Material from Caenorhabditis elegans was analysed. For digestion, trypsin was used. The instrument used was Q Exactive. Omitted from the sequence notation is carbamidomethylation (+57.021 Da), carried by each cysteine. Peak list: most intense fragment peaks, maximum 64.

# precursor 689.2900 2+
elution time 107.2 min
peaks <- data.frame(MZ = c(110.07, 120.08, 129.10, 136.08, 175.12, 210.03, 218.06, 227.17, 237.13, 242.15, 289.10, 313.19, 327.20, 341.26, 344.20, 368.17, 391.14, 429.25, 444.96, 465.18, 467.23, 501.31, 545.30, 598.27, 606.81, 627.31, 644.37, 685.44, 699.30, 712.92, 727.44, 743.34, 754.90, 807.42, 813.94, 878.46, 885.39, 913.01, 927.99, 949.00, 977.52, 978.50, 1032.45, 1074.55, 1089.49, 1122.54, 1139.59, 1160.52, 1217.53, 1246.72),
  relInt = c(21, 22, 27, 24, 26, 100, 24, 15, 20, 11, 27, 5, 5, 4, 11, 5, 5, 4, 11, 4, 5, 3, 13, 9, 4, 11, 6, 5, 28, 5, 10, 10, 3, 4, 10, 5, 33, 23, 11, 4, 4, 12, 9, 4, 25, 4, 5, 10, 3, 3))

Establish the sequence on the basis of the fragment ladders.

The neutral mass calculated from the precursor m/z 689.2900 and charge 2+ is 1376.565 Da.

Here is the y series, read from the C-terminus and starting from water plus a proton (19.018):
y1 175.12: +156.10 = R
y3 467.23: +292.11 = a gap that could be E + Y
y4 598.27: +131.04 = M
y5 699.30: +101.03 = T
y6 885.39: +186.09 = W
y7 1032.45: +147.06 = F
y8 1089.49: +57.04 = G
y9 1160.52: +71.03 = A
y10 1217.53: +57.01 = G
Delta (MH+ - last y): 160.04 = C(+57.02)

The b series goes from the N-terminus, and its starting value is a proton (1.007):
b2 218.06: +217.05 = a gap that could be C(+57.02) + G
b3 289.10: +71.04 = A

Result: CGAGFWTM[gap 292.11]R, incomplete where a mass is shown.

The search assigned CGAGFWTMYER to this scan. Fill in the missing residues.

- YE: calculated 292.106, observed 292.11
Total: 1376.564 Da calculated, 1376.565 Da from the precursor.

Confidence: firm
Ions assigned:
885.39 y6+
699.30 y5+
289.10 b3+
175.12 y1+
1089.49 y8+
218.06 b2+
136.08 immonium Y
120.08 immonium F
1160.52 y9+
598.27 y4+
1032.45 y7+
467.23 y3+
1217.53 y10+